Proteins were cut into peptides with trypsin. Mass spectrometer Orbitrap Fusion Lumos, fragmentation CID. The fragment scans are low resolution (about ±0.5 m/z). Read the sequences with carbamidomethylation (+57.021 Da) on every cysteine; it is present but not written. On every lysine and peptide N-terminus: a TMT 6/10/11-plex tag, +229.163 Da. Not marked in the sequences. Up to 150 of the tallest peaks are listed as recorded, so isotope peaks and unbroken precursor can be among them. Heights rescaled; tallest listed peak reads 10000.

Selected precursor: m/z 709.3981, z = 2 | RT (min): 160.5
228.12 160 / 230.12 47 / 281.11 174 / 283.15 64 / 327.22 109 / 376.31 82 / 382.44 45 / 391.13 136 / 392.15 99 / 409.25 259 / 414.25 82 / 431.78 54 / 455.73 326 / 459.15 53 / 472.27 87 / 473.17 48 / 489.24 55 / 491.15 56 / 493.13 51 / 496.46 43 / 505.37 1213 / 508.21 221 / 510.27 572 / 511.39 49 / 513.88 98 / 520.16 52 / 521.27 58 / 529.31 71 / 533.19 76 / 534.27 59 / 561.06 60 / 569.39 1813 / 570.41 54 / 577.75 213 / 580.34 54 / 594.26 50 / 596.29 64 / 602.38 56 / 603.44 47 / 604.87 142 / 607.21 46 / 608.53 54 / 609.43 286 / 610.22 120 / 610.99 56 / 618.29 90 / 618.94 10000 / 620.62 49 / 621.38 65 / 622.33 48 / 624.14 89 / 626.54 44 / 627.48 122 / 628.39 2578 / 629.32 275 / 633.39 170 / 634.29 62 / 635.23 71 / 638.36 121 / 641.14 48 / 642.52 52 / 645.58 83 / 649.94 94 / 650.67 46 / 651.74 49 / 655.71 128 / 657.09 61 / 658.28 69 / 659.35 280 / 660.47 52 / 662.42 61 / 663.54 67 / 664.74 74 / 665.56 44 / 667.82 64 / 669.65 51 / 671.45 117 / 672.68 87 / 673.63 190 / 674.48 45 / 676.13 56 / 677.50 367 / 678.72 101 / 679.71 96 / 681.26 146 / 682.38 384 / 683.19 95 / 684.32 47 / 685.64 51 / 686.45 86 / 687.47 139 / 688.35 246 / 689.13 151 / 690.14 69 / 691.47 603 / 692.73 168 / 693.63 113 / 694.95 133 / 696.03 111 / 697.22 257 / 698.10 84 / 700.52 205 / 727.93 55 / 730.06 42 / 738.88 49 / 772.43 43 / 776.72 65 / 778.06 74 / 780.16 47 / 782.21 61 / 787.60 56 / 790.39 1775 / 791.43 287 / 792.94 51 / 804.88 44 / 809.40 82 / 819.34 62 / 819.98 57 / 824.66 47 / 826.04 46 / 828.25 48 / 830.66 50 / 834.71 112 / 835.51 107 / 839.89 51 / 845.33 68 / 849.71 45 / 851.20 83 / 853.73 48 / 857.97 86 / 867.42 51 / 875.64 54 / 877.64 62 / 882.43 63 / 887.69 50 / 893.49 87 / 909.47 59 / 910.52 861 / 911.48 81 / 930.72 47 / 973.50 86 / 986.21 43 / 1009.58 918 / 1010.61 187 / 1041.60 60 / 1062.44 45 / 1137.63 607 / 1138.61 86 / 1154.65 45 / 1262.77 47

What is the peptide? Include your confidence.
AIDVPGQVQVY (99%)

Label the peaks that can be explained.
409.25 [y3] | 508.21 [y4] | 628.39 [b4] | 629.32 [b4 isotope] | 700.52 [precursor-H2O++] | 790.39 [y7] | 791.43 [y7 isotope] | 910.52 [b7] | 911.48 [b7 isotope] | 1009.58 [b8] | 1010.61 [b8 isotope] | 1137.63 [b9] | 1138.61 [b9 isotope]

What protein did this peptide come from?
BAG family molecular chaperone regulator 3 (Bag3, Q9JLV1), residues 503 to 513.

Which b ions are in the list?
b4, b7, b8 and b9.

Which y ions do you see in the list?
y3, y4 and y7.

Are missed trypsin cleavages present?
None were missed.